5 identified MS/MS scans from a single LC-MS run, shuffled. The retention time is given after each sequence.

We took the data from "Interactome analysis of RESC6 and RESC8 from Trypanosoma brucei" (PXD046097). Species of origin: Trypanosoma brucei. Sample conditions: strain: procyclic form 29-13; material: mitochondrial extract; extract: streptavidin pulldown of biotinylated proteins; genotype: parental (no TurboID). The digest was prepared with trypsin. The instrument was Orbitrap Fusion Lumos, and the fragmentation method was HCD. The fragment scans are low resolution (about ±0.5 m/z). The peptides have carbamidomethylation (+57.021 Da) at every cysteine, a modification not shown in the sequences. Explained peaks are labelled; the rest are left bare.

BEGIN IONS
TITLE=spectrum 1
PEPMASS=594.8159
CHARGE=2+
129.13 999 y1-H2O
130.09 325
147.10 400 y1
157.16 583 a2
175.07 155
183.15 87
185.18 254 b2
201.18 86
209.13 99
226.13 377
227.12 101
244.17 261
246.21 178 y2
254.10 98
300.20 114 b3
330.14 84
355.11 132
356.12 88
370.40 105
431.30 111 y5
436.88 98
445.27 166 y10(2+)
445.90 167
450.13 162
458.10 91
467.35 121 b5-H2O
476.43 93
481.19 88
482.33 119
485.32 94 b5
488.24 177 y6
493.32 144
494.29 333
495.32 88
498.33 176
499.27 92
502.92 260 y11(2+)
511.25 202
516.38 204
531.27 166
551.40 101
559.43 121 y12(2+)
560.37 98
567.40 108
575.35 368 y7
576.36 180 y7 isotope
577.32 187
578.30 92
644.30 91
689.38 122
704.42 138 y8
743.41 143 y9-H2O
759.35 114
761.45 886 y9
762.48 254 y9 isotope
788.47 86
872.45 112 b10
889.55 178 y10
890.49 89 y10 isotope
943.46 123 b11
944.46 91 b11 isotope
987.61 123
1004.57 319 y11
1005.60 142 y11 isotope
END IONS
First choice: ALDKGESGGGAVK
Match probability: 99%
tR = 19.0 min

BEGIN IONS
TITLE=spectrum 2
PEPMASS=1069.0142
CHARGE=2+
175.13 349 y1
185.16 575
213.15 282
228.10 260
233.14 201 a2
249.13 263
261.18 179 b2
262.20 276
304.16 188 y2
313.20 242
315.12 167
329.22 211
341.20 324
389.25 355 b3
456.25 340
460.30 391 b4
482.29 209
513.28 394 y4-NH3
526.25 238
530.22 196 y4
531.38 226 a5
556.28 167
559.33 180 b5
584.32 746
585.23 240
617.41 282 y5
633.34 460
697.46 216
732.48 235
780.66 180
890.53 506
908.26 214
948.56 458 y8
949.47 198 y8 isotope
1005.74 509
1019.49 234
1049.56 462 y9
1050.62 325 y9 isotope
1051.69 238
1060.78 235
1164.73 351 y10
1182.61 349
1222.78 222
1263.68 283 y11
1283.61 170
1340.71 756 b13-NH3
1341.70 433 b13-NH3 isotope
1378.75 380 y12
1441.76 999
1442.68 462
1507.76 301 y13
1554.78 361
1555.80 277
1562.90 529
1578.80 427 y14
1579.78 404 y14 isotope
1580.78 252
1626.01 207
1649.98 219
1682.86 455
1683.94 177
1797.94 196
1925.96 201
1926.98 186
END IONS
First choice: FLQAVAEDVDTPAYSPEER
Match probability: 99%
tR = 50.2 min

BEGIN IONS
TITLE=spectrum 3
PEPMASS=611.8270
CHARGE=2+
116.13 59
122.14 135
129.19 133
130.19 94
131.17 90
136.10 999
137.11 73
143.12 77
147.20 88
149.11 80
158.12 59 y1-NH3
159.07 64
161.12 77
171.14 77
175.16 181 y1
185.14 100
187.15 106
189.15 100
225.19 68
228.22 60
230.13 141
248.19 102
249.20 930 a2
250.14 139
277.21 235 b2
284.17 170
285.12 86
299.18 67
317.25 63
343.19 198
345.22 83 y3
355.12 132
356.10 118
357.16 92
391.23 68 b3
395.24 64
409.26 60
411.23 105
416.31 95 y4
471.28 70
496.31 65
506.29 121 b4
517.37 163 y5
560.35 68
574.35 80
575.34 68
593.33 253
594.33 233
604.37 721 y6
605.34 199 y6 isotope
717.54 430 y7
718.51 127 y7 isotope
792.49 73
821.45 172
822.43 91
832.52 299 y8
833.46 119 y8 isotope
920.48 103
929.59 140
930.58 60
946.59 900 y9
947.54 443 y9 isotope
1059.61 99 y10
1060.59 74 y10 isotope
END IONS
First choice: YLNDISTAGLR
Match probability: 99%
tR = 44.2 min

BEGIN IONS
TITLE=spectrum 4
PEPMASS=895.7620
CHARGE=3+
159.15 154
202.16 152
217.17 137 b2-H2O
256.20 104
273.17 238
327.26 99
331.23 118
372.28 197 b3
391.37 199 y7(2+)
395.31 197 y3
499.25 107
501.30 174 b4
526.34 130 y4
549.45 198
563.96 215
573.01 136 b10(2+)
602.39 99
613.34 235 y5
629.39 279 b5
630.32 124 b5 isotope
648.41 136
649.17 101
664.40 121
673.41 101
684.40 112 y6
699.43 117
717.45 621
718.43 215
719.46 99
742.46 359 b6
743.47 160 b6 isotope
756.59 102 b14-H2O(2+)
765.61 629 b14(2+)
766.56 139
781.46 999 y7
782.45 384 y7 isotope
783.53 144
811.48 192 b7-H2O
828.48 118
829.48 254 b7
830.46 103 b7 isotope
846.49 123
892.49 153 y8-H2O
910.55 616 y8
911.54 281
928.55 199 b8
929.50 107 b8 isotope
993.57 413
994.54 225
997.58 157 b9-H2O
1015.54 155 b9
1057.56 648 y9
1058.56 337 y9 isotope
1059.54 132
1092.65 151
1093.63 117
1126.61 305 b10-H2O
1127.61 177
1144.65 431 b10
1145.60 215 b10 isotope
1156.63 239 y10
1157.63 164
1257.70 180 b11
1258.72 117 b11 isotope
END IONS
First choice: AYHEQLSVSEISNAVFEPASMM[+15.9949]TK
Match probability: 85%
Close rivals: AYHEQLSVSEISNAVFEPASM[+15.9949]MTK (15%)
Too few site-determining ions to place the modification firmly.
tR = 57.9 min

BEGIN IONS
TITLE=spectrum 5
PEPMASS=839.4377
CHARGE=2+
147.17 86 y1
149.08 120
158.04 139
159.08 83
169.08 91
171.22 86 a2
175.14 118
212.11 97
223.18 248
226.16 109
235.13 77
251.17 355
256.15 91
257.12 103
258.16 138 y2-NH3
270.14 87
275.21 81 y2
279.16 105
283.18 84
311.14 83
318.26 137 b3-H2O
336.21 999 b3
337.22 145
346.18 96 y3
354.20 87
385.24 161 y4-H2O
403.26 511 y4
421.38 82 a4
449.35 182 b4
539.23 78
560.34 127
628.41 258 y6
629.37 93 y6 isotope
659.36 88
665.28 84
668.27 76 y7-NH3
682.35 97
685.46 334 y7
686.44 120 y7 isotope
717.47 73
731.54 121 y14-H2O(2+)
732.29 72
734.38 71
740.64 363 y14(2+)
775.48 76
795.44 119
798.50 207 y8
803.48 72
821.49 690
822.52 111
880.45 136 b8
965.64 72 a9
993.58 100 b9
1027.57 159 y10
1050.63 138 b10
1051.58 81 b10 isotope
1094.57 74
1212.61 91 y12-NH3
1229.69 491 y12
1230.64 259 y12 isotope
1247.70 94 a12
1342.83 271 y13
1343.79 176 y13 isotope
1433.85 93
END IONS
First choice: VVHLSDNDLGPQGAQK
Match probability: 99%
tR = 32.1 min